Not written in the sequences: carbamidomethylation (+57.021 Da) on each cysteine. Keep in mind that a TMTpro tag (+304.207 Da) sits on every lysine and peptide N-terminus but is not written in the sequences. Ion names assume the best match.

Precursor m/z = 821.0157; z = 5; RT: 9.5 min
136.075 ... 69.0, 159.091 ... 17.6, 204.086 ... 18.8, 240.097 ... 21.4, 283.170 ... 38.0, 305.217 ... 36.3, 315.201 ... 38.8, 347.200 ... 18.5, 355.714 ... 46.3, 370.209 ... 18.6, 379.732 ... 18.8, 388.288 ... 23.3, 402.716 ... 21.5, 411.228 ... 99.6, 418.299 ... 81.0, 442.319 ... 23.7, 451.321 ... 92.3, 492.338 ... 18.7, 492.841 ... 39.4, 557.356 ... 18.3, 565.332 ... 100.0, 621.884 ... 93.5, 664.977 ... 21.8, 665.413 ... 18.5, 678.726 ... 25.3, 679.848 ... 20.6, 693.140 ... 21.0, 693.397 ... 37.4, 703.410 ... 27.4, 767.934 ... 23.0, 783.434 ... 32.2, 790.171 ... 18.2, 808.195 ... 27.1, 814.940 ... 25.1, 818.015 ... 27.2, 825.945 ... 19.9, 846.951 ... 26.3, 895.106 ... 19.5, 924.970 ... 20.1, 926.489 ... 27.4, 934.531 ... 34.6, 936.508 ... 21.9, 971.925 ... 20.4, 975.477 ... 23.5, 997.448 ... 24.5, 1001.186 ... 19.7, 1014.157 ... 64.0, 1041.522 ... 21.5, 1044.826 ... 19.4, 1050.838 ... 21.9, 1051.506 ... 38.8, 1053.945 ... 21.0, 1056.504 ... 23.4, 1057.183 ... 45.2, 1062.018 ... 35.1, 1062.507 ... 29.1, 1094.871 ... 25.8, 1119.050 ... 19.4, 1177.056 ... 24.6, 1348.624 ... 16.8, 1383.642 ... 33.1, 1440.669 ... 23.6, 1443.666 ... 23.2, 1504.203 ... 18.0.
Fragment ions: 451.321 [y1 +K]; 442.319 [y2(2+) +K]; 492.841 [y3(2+) +T]; 557.356 [y4(2+) +E]; 621.884 [y5(2+) +E]; 703.410 [y6(2+) +Y]; 767.934 [y7(2+) +E]; 1119.050 [y13(2+)]; 975.477 [y18(3+)]; 1056.504 [y20(3+) +QD]; 418.299 [b1 +L]; 565.332 [b2 +M[+15.9949]]; 693.397 [b3 +Q]; 934.531 [b5 +QL]; 1062.018 [b14(2+)]; 1348.624 [b19(2+)]; 924.970 [y10-17(2+)]; 370.209 [int QQL]; 136.075 [immonium Y]; 305.217 [whole tag]
Interpretation: LM[+15.9949]QQLQDLEECREELDTDEYEETKK, probability 99%
Modifications: oxidation on M2; Theoretical neutral mass: 4100.0387 Da; Mass error: +0.8 ppm; Share of listed intensity explained: 41%; Bonds covered: 14 of 24; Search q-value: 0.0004; Source protein: Protein LZIC (LZIC, Q8WZA0); Residues whose order the peaks leave open: Q4-L5, Q6-D7, L8-R12, L15-D18

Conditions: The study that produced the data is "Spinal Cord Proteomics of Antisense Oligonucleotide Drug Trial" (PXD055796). Biological source: Homo sapiens. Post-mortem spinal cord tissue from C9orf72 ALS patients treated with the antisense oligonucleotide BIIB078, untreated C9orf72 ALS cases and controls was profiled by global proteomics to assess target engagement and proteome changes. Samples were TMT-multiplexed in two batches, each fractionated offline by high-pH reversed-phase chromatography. The sample: run type: fraction series; material: spinal cord tissue; extract: high-pH reversed-phase peptide fraction; fraction: 60. Enzyme used for proteolysis: trypsin. The measurements used Orbitrap Astral as the mass spectrometer and HCD for fragmentation.